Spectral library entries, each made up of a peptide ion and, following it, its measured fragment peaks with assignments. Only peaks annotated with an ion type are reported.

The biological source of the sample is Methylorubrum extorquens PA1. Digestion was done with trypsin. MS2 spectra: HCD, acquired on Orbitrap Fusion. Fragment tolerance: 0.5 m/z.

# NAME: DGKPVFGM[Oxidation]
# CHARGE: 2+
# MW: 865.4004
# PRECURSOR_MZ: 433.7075
m/z	Relative (%)	Annotation
120.14	22	immonium F
165.98	100	y1
173.12	19	b2
222.97	78	y2
283.03	35	b3-H2O
370.13	14	y3
497.28	19	b5
566.38	8	y5
644.37	15	b6
701.45	8	b7
Chance of being right: 99%

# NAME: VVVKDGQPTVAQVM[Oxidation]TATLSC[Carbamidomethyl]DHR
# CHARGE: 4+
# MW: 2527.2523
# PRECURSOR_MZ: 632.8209
m/z	Relative (%)	Annotation
171.24	93	a2
199.13	42	b2
312.12	47	y2
480.48	41	y8 2+
512.55	28	b10 2+
674.32	86	y5
726.44	100	b7
727.40	49	b7 13C
753.46	71	y13 2+
787.39	47	y6
803.03	74	y14 2+
888.48	61	y7
889.61	38	y7 13C
Chance of being right: 99%

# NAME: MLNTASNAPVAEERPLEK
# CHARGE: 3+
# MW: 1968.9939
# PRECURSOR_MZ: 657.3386
m/z	Relative (%)	Annotation
147.16	9	y1
217.13	100	a2
245.13	30	b2
359.02	10	b3
486.26	13	y4
584.29	48	y10 2+
619.94	29	y11 2+
642.33	8	y5
676.89	16	y12 2+
720.55	46	y13 2+
742.93	9	b14 2+
756.04	47	y14 2+
771.47	10	y6
806.56	31	y15 2+
854.68	35	y16-H2O 2+
863.59	53	y16 2+
920.28	17	y17 2+
971.59	19	y8
1070.79	10	y9 or b11
1167.65	52	y10
1168.72	17	y10 13C
1238.76	11	y11
Chance of being right: 99%